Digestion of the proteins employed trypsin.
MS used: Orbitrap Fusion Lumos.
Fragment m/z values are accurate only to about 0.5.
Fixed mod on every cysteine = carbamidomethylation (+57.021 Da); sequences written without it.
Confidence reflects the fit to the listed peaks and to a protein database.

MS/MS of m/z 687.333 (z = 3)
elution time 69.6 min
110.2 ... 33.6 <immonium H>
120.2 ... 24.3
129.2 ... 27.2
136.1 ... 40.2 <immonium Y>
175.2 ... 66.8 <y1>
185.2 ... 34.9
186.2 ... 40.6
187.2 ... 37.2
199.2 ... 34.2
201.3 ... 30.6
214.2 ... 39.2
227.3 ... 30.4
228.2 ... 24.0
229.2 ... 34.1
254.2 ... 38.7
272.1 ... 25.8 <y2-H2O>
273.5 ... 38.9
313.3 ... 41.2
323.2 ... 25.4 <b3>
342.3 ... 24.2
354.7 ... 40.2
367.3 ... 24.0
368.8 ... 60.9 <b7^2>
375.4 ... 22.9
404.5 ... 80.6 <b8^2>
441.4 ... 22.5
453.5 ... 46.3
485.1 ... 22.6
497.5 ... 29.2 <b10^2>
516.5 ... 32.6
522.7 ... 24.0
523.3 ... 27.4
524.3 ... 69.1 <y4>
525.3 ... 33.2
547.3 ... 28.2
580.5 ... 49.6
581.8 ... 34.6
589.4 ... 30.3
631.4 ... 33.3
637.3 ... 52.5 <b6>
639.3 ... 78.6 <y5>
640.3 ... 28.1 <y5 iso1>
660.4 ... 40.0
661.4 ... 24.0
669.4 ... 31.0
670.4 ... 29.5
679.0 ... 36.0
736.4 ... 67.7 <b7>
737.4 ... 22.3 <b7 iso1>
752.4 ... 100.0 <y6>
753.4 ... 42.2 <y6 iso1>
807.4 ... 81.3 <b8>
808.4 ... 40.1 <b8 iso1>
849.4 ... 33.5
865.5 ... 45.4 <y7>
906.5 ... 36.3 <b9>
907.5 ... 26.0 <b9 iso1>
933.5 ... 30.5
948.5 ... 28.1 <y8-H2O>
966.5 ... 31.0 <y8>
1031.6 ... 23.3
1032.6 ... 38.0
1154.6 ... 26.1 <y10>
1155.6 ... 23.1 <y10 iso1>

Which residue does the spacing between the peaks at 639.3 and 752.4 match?
The gap is 113.1, which matches leucine or isoleucine (L/I), residue mass 113.1.

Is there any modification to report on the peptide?
No.

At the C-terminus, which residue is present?
Arginine, R.

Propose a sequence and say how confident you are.
HANPCGVAVSTTILDAYDR
Reliability: very strong
Other candidates: none